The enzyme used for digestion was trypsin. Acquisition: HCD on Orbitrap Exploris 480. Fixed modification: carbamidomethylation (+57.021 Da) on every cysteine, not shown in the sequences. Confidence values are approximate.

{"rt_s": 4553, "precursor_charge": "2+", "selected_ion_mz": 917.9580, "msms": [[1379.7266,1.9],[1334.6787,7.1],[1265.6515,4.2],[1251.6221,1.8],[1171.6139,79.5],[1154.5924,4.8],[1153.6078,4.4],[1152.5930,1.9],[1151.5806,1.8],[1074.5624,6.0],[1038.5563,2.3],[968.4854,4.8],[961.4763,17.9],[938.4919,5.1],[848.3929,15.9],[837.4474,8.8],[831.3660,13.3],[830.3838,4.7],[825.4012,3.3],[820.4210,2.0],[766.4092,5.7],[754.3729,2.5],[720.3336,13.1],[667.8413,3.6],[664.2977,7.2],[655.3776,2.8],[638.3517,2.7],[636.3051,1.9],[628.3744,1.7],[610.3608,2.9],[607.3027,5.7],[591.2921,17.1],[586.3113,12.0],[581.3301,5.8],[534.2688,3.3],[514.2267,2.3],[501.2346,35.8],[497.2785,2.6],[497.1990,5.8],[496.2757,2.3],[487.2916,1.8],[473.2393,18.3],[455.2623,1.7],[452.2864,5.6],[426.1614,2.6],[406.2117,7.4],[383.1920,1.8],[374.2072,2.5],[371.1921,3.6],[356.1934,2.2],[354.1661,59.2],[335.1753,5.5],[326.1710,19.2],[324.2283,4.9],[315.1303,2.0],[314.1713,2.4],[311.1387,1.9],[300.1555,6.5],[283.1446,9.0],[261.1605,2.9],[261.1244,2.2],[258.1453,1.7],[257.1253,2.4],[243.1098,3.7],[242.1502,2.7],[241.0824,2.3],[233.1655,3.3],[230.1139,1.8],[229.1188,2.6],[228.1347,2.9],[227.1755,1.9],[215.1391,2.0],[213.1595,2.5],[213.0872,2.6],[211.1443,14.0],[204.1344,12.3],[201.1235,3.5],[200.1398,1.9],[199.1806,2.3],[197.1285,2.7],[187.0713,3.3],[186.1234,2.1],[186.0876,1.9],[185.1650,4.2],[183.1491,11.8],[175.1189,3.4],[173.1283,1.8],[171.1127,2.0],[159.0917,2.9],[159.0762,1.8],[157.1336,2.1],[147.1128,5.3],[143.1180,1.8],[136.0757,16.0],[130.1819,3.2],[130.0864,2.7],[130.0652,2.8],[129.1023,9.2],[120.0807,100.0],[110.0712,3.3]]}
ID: (-17.03)-QEIFYPLIQEGQAMGK
Estimated confidence: 0.99
Could also be: none in contention
Chemical formula: C84H127N19O25S | Precursor error: +2.4 ppm | Matched intensity: 81%
Peak identities: 147.11 is y1 | 204.13 is y2 | 335.18 is y3 | 406.21 is y4 | 534.27 is y5 | 591.29 is y6 | 720.33 is y7 | 848.39 is y8 | 961.48 is y9 | 1074.56 is y10 | 1171.61 is y11 | 586.31 is y11 2+ | 1334.68 is y12 | 667.84 is y12 2+ | 241.08 is b2 | 354.17 is b3 | 501.23 is b4 | 664.30 is b5 | 129.10 is y1-H2O | 130.09 is y1-NH3 | 186.12 is y2-H2O | 830.38 is y8-H2O | 831.37 is y8-NH3 | 1153.61 is y11-H2O | 1154.59 is y11-NH3 | 213.09 is a2 | 326.17 is a3 | 473.24 is a4 | 636.31 is a5 | 159.08 is int. EG-CO | 183.15 is int. PL-CO | 186.09 is int. GQ | 187.07 is int. EG | 199.18 is int. LI-CO | 211.14 is int. PL | 227.18 is int. LI | 233.17 is int. IF-CO | 242.15 is int. IQ | 257.13 is int. GQA | 261.12 is int. YP | 261.16 is int. IF | 283.14 is int. FY-CO | 311.14 is int. FY | 315.13 is int. QEG | 324.23 is int. PLI | 371.19 is int. IQE | 374.21 is int. YPL | 452.29 is int. PLIQ | 487.29 is int. YPLI | 581.33 is int. PLIQE | 638.35 is int. PLIQEG | 120.08 is imm(F) | 136.08 is imm(Y)